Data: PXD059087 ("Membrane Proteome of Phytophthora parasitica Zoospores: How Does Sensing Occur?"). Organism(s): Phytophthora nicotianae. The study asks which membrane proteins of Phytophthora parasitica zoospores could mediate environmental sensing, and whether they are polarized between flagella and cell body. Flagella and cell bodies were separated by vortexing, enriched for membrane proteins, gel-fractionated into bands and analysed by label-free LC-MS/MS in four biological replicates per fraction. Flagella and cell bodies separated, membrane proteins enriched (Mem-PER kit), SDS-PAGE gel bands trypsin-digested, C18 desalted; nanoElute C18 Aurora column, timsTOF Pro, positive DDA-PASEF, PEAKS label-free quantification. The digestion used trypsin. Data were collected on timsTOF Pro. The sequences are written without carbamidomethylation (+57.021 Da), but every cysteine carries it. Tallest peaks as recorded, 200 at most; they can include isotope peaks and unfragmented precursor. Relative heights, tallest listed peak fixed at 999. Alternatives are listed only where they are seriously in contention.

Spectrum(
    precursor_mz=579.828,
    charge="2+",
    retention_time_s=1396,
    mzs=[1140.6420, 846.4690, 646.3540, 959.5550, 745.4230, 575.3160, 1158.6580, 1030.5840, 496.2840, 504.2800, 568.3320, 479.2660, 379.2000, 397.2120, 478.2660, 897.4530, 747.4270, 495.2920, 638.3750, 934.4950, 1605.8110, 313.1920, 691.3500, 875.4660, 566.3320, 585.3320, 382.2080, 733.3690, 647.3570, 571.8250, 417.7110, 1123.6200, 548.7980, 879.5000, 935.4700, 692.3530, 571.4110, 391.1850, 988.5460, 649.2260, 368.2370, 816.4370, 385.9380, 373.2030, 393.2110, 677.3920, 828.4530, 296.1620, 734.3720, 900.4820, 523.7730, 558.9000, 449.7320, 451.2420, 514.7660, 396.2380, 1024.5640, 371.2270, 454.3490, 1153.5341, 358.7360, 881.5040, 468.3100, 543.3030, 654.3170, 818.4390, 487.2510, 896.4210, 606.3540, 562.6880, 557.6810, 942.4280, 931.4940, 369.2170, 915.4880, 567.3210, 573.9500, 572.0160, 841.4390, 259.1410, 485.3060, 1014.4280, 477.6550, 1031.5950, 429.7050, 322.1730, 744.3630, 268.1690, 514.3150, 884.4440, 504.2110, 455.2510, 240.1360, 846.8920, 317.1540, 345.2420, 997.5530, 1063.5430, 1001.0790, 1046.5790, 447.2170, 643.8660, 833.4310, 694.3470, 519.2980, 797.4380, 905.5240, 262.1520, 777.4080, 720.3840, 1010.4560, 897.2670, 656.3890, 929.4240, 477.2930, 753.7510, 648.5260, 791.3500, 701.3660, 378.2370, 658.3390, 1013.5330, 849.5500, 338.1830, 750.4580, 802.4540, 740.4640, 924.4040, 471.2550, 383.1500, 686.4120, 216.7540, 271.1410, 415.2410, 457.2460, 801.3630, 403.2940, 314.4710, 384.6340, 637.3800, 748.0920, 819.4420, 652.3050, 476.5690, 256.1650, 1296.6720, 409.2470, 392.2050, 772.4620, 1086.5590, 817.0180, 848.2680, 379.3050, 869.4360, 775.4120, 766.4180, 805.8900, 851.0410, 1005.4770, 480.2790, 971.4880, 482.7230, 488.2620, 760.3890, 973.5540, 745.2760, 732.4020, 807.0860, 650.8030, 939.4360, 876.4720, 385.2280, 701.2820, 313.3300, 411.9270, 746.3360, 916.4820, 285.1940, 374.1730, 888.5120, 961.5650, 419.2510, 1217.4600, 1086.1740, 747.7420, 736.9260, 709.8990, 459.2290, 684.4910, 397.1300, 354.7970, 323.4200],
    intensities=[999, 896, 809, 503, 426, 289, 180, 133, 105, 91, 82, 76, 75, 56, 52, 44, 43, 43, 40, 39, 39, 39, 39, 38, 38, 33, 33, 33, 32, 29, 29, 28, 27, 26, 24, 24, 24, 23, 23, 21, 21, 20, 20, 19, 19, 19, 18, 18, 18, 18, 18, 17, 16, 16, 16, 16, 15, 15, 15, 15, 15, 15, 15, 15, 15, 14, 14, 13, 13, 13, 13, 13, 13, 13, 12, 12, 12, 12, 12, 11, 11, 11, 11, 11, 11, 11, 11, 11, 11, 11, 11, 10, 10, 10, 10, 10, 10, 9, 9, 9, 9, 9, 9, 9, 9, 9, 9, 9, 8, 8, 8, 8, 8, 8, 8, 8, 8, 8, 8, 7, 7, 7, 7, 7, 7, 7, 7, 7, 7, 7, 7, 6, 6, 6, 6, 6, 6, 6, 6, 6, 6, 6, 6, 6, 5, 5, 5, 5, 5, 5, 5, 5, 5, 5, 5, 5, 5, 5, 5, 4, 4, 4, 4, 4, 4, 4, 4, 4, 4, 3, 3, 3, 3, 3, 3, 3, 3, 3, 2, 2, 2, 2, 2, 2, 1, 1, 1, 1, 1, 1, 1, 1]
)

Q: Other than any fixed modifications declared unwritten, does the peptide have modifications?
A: No, there is none to report.

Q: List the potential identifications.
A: {"QAITVAALESR": "99%"}

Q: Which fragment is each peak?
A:
256.17  AAL internal
262.15  y2
285.19  a3
296.16  b3-NH3
313.19  b3
397.21  b4-NH3
480.28  y9²⁺
487.25  y4-NH3
495.29  b5-H2O
504.28  y4
566.33  b6-H2O
567.32  b6-NH3
575.32  y5
646.35  y6
647.36  y6 iso1
745.42  y7
750.46  b8-H2O
828.45  y8-H2O
846.47  y8
879.50  b9-H2O
959.56  y9
1030.58  y10
1031.60  y10 iso1
1158.66  parent

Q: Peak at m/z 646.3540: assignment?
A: At m/z 646.3540 the ion is y6, which denotes the last 6 residues (AALESR), charge 1+.